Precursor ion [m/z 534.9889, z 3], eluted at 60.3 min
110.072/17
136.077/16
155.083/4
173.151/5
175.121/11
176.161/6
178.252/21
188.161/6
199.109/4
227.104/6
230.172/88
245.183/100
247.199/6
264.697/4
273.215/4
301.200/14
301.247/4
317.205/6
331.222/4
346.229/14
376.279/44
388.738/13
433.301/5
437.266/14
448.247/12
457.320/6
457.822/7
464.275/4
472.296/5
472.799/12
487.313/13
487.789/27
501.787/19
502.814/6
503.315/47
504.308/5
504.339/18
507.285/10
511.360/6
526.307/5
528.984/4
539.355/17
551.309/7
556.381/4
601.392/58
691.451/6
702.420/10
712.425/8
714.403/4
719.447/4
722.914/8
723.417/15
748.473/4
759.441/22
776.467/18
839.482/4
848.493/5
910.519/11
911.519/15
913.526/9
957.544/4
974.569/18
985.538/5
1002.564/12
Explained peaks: 136.077: Y immonium, 230.172: whole tag, 301.200: y3^2+, 376.279: y1, 388.738: b5^2+, 437.266: b6^2+, 487.313: y2-NH3, 501.787: b7^2+, 504.339: y2, 528.984: precursor-H2O^3+, 539.355: b3-NH3, 556.381: b3, 601.392: y3, 691.451: a4, 702.420: b4-NH3, 712.425: y4-H2O, 719.447: b4, 748.473: a5, 759.441: b5-NH3, 776.467: b5, 974.569: a7, 985.538: b7-NH3, 1002.564: b7
Sequences that fit:
#1 [TMT6plex]-RGLYGPEPQK[TMT6plex] | 99%
PTMs: a TMT 6/10/11-plex tag on the N-terminus and a TMT 6/10/11-plex tag on K10 | Formula: C67[13C]8H121N17[15N]2O19 | Calculated monoisotopic mass: 1601.9295 Da | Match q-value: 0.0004 | Peptide ends: one end was not made by the enzyme

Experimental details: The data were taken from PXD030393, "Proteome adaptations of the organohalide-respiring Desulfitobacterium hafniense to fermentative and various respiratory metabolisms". Sample origin: Desulfitobacterium hafniense DCB-2. Cleavage enzyme: trypsin. MS instrument: Orbitrap Fusion Lumos | fragmentation: HCD.